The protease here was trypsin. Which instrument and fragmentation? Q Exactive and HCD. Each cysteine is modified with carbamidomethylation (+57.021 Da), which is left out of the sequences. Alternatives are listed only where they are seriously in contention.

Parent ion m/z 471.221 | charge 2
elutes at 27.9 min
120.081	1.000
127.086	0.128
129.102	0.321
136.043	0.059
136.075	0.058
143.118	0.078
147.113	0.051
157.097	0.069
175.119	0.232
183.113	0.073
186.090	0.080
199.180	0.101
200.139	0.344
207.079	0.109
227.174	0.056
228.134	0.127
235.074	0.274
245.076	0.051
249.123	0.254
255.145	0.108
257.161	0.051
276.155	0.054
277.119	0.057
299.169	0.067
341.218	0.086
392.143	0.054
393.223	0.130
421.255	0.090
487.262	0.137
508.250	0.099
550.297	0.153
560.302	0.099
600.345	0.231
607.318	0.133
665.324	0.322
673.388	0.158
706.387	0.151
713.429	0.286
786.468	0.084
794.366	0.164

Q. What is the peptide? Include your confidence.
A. FEDEFVR
Conf.: confident, 99%
Next best: none close

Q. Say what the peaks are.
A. [(120.081, "imm(F)"), (175.119, "y1"), (249.123, "a2"), (257.161, "y2-NH3"), (277.119, "b2"), (392.143, "b3"), (421.255, "y3"), (550.297, "y4"), (665.324, "y5"), (794.366, "y6")]

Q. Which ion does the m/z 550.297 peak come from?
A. Identity of m/z 550.297: y4 - the last 4 residues (EFVR), charge 1+.